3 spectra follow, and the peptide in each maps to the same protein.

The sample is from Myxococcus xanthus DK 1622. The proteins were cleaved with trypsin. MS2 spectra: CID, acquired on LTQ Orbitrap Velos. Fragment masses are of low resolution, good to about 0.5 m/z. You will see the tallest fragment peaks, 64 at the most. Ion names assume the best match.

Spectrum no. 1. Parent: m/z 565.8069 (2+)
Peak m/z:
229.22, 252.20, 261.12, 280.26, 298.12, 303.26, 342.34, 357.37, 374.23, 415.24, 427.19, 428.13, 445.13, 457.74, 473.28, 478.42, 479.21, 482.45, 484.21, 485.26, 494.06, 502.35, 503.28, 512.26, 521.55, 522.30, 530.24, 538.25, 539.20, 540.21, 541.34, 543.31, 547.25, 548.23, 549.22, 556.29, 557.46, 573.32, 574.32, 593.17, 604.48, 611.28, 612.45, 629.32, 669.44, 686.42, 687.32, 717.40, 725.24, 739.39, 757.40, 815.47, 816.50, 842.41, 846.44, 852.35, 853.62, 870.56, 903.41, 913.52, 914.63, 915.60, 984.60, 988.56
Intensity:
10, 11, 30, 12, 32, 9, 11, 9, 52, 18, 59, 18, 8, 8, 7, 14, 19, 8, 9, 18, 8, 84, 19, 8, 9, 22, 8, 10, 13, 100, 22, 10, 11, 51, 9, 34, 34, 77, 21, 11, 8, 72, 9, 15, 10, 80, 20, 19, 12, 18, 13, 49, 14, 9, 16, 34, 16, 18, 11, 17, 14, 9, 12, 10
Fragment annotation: 261.12: y2 +NK, 374.23: y3 +I, 502.35: y4 +Q, 573.32: y5 +A, 686.42: y6 +L, 815.47: y7 +E, 457.74: y8^2+ +V, 445.13: b4, 629.32: b6 +LA, 757.40: b7 +Q, 870.56: b8 +I, 984.60: b9 +N, 485.26: y4-NH3, 669.44: y6-NH3, 298.12: b3-H2O, 427.19: b4-H2O, 611.28: b6-H2O, 739.39: b7-H2O, 530.24: a5, 428.13: b4-H2O M+1, 503.28: y4 M+1, 574.32: y5 M+1, 612.45: b6-H2O M+1, 687.32: y6 M+1, 816.50: y7 M+1
Hits:
1) ESVELAQINK 0.99

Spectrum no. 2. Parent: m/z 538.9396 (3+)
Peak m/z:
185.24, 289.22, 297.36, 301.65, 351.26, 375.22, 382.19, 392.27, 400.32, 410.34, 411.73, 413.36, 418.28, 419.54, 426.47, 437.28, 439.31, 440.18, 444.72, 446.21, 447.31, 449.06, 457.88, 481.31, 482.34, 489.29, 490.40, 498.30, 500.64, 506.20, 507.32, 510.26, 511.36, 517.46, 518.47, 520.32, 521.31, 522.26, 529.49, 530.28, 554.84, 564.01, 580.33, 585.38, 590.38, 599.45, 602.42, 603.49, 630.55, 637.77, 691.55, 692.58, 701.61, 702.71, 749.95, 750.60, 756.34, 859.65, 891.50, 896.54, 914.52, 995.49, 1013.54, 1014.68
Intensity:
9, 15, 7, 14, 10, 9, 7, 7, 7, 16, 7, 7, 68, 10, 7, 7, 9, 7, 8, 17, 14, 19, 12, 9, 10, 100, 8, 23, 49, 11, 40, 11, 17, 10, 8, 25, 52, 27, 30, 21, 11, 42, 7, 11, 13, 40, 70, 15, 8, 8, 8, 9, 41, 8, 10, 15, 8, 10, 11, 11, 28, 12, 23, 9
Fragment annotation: 289.22: y2 +NR, 418.28: y3 +E, 489.29: y4 +A, 602.42: y5 +I, 701.61: y6 +V, 351.26: y6^2+, 859.65: y8 +SA, 756.34: b7, 914.52: b9 +SA, 457.88: b9^2+, 1013.54: b10 +V, 507.32: b10^2+, 564.01: b11^2+ +I, 599.45: b12^2+ +A, 521.31: y10-H2O^2+, 410.34: b4-H2O, 413.36: b8-H2O^2+, 498.30: b10-H2O^2+, 554.84: b11-H2O^2+, 590.38: b12-H2O^2+, 585.38: y5-NH3 or y11-H2O^2+, 490.40: y4 M+1, 603.49: y5 M+1, 702.71: y6 M+1, 1014.68: b10 M+1
Hits:
1) EANLQEASAVIAENR 0.99

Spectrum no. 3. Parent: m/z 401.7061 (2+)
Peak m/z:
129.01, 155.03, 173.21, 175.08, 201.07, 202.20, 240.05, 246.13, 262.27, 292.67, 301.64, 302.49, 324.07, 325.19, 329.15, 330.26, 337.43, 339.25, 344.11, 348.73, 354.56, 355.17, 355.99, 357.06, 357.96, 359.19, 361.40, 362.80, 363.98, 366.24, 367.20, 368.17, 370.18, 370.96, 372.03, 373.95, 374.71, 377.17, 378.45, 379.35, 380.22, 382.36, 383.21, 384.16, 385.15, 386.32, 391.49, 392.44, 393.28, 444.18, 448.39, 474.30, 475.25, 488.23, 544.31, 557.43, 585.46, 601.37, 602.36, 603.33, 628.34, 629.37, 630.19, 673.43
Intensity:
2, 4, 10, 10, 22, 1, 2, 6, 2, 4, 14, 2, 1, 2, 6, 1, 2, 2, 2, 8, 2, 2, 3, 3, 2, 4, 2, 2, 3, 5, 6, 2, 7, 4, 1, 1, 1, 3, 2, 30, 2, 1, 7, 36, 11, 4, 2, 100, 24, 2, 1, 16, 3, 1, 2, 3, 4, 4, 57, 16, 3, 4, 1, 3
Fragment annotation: 175.08: y1 +R, 246.13: y2 +A, 359.19: y3 +L, 474.30: y4 +D, 602.36: y5 +Q, 301.64: y5^2+, 366.24: y6^2+ +E, 201.07: b2 +AE, 329.15: b3 +Q, 444.18: b4 +D, 628.34: b6 +LA, 173.21: a2, 392.44: parent-H2O^2+, 475.25: y4 M+1, 603.33: y5 M+1
Hits:
1) AEQDLAR 0.98

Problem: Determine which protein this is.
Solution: Outer membrane efflux protein domain protein (MXAN_6487, Q1CYB4).

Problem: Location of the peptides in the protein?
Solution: AEQDLAR (187-193), ESVELAQINK (258-267), EANLQEASAVIAENR (316-330).

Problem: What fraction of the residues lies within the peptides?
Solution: 7% (32 of 467 residues).